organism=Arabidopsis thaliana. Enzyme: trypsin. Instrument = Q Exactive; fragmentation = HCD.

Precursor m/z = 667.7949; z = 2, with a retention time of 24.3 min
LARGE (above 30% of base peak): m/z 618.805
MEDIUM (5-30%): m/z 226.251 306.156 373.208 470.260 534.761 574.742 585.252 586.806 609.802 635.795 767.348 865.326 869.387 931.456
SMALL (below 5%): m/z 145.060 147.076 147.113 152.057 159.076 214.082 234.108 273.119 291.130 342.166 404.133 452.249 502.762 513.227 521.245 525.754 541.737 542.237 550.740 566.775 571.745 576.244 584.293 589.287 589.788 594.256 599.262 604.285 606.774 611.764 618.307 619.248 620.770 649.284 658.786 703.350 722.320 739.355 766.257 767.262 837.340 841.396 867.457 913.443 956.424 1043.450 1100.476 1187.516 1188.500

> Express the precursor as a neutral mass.
Result 1333.575 Da; calc: (m/z − 1.00728) × 2.

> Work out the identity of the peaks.
y1: 147.113
y3: 373.208
y4: 470.260
y9: 931.456
y10^2: 534.761
y11^2: 584.293
b3: 404.133
b7: 766.257
b8: 865.326
y4-H2O: 452.249
y9-CH4SO: 867.457
y9-H2O: 913.443
y10-CH4SO^2: 502.762
y10-H2O^2: 525.754
b3-H3PO4: 306.156
b6-H3PO4: 521.245
b8-H3PO4: 767.348
p-H3PO4^2: 618.805
p-CH4SO^2: 635.795
p-H2O^2: 658.786
internal-GS: 145.060
internal-SA: 159.076

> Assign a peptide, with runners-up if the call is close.
S(ph)VHGSAM(ox)VPPEK - 99%

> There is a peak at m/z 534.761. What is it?
At m/z 534.761: y10^2, corresponding to the last 10 residues (HGSAMVPPEK), charge 2+.